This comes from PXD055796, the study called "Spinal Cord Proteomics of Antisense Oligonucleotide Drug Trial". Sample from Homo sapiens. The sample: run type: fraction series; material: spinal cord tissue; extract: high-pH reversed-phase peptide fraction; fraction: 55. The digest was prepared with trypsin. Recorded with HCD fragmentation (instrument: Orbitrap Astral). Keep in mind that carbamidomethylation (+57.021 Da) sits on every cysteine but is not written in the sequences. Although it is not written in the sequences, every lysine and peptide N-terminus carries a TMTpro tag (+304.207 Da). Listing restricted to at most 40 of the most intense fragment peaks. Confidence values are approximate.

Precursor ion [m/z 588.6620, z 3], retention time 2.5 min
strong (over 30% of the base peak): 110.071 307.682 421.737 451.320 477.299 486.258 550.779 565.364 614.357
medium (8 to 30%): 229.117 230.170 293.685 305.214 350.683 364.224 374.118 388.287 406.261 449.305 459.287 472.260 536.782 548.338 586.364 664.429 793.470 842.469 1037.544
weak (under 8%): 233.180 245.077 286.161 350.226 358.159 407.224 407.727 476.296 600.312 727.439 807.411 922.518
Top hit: TAHLDEEVNK
Match probability: 99%
PTMs: only the fixed ones
Elemental formula: C64[13C]14H128N16[15N]4O25
Theoretical neutral mass: 1762.9711 Da
Mass error: -3.9 ppm
Explained intensity: 86%
Bond coverage: 9 of 9
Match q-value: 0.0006
Taxon: Homo sapiens
Neutral mass: 1762.964 Da
Residues the ladder does not order: none
Peak annotations:
mz,ion
110.071,Imm-H
229.117,internal LD
245.077,internal DE
305.214,intact tag
307.682,b(3) 2+
358.159,internal LDE
364.224,b(4) 2+
374.118,internal DEE
406.261,b(1)
421.737,b(5) 2+
449.305,a(2)
451.320,y(1)
459.287,b(2)-H2O
477.299,b(2)
486.258,b(6) 2+
548.338,y(2)-NH3
550.779,b(7) 2+
565.364,y(2)
586.364,a(3)
600.312,b(8) 2+
614.357,b(3)
664.429,y(3)
727.439,b(4)
793.470,y(4)
842.469,b(5)
922.518,y(5)
1037.544,y(6)